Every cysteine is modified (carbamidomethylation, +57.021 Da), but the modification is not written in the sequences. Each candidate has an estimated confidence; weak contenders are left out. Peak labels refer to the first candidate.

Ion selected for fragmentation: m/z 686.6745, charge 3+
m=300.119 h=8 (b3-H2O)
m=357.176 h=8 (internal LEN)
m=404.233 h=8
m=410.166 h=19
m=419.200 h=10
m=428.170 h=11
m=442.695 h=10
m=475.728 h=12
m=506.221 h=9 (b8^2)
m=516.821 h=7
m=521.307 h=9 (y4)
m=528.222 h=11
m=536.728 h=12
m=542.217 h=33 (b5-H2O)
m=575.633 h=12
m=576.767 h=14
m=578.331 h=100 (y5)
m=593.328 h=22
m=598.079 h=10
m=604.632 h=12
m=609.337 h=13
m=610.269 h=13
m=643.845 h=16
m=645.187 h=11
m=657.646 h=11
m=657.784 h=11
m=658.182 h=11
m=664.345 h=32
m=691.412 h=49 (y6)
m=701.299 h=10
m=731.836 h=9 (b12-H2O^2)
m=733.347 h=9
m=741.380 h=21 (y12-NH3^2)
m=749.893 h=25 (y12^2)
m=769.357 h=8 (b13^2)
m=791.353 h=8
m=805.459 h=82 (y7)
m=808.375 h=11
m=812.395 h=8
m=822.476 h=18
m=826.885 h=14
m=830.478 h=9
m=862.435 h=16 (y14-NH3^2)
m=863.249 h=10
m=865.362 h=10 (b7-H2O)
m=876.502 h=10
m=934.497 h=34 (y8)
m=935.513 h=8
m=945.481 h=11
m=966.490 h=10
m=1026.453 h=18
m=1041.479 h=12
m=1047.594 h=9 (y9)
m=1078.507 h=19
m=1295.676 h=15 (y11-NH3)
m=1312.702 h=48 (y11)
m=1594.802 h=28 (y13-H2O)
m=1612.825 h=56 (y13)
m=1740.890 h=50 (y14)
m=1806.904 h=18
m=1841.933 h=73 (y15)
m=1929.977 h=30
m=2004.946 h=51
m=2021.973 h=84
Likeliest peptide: ESTQNWHQLENIGNFIK (prob. 0.99)
Modifications: none
Chemical formula: C91H136N26O29
Precursor error: +2.4 ppm
Share of listed intensity explained: 52%
Backbone bonds with an ion: 11 of 16
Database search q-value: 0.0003
Source protein: Calponin-1 (CNN1, P51911)
Residues: 77-93
Protein's organism: Homo sapiens
Neutral mass: 2057.002 Da
Termini: one end was not made by the enzyme

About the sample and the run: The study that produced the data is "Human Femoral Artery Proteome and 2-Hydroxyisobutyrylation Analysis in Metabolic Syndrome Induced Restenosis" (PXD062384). The origin of the sample is Homo sapiens. Protein digestion was performed with trypsin. Spectra from timsTOF Pro. Charge deconvolution was applied to those fragments whose charge was readable.